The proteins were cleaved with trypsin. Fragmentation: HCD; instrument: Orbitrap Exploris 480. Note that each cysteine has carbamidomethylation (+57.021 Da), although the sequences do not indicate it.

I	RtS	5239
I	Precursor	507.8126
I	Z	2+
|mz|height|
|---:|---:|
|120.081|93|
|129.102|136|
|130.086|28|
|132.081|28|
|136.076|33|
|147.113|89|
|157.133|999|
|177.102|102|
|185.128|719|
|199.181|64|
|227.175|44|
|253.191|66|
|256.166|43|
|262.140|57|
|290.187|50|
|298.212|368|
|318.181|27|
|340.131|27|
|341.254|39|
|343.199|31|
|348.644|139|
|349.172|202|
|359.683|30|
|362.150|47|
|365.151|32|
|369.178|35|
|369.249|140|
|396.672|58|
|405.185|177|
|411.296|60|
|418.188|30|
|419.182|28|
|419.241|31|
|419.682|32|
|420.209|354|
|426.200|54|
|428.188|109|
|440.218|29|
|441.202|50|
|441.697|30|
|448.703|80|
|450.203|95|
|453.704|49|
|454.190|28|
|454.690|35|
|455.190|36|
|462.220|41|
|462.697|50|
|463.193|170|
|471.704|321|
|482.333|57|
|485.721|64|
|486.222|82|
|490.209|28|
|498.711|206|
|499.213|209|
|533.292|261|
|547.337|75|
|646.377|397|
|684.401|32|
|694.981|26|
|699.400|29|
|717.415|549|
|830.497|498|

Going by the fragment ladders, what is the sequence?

Precursor record: m/z 507.8126 | charge 2+ | neutral mass 1013.611 Da.

Starting from water plus a proton (19.018), the y series reads from the C-terminus:
y1 147.113: +128.095 = K
y2 262.140: +115.027 = D
y3 349.172: +87.032 = S
y4 420.209: +71.037 = A
y5 533.292: +113.083 = L/I
y6 646.377: +113.085 = L/I
y7 717.415: +71.038 = A
y8 830.497: +113.082 = L/I
Gap between the last y ion and the whole peptide (MH+): 184.12 = a gap, perhaps A + L/I

Reading the b ions from the N-terminus, with a proton (1.007) as the start:
b2 185.128: +184.121 = a gap, perhaps A + L/I
b3 298.212: +113.084 = L/I
b4 369.249: +71.037 = A
b5 482.333: +113.084 = L/I

Together the steps give (184.121 Da)LALLASDK, with each open stretch written as its mass. Mass does not tell L from I, so L stands for either.

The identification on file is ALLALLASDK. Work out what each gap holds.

184.121 Da is AL, whose residues add up to 184.121.
Total: 1013.612 Da calculated, 1013.611 Da from the precursor.

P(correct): 0.99
Assignments: y1 (147.113), y2 (262.140), y3 (349.172), y4 (420.209), y5 (533.292), y6 (646.377), y7 (717.415), y8 (830.497), b2 (185.128), b3 (298.212), b4 (369.249), b5 (482.333), y1-H2O (129.102), y1-NH3 (130.086), y7-H2O (699.400), a2 (157.133), a4 (341.254), internal-LL-CO (199.181), internal-LL (227.175), internal-LLAL (411.296)